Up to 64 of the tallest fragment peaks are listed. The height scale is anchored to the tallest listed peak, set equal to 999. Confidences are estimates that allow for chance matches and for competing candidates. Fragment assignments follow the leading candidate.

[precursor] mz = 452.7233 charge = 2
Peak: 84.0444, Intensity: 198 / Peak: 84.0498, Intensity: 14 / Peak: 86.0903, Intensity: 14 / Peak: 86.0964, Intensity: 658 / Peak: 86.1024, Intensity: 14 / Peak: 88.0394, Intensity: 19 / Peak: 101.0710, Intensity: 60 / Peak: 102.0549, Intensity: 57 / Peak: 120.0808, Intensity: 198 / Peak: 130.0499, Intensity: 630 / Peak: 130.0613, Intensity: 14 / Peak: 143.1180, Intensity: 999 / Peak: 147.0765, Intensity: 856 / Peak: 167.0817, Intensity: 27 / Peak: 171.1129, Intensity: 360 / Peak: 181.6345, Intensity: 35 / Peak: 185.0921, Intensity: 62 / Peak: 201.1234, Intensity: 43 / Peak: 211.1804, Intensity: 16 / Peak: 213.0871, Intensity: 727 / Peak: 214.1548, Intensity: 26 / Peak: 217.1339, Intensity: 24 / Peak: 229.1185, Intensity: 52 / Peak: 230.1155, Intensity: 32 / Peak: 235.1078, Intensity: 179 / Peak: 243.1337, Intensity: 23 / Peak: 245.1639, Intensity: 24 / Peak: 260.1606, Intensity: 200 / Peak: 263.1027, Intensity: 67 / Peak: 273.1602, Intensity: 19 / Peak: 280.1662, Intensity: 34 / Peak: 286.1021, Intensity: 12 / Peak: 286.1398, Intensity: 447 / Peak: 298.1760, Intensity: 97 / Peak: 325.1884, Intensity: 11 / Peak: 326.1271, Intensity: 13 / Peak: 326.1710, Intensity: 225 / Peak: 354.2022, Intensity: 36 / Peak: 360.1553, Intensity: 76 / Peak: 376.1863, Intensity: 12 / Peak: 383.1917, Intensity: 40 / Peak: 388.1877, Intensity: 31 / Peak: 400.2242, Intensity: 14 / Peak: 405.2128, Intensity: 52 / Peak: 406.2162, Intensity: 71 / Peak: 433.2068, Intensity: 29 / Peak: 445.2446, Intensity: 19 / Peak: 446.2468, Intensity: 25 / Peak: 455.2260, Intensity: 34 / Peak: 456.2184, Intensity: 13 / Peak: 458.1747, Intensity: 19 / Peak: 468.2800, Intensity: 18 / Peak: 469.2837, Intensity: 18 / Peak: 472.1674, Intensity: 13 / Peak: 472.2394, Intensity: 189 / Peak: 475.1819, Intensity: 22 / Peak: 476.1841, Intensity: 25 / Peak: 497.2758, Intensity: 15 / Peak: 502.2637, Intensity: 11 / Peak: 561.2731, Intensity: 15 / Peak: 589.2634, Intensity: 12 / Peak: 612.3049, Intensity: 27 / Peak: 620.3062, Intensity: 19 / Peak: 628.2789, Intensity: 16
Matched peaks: y1 +Q 147.0765, y2 +I 260.1606, y4 +PD 472.2394, b2 +GL 171.1129, b3 +D 286.1398, b4 +F 433.2068, y1-NH3 130.0499, y2-NH3 243.1337, a2 143.1180, a4 405.2128, internal PD-CO 185.0921, internal LD-CO 201.1234, internal PD 213.0871, internal LD 229.1185, internal DF-CO 235.1078, internal DF 263.1027, internal PDI 326.1710, internal DFP 360.1553, internal LDF 376.1863, internal DFPD 475.1819, imm. Q-NH3 84.0444, imm. L/I 86.0964, imm. D 88.0394, imm. Q 101.0710, imm. F 120.0808
Possible peptides:
1. GLDFPDIQ, probability 90%
Mods: none | Calculated monoisotopic mass: 903.4338 Da | Precursor mass error: -1.9 ppm | Explained intensity: 87% | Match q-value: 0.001 | Residues the ladder does not order: G1-L2, P5-D6

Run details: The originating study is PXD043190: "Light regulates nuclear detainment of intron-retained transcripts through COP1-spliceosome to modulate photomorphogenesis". Organism(s): Arabidopsis thaliana. Recorded for this sample: genotype: DCS2 overexpression (YFP tag); treatment: immunoprecipitation bait DCS2 (YFP tag). Protease: trypsin. Instrument: Orbitrap Fusion, HCD.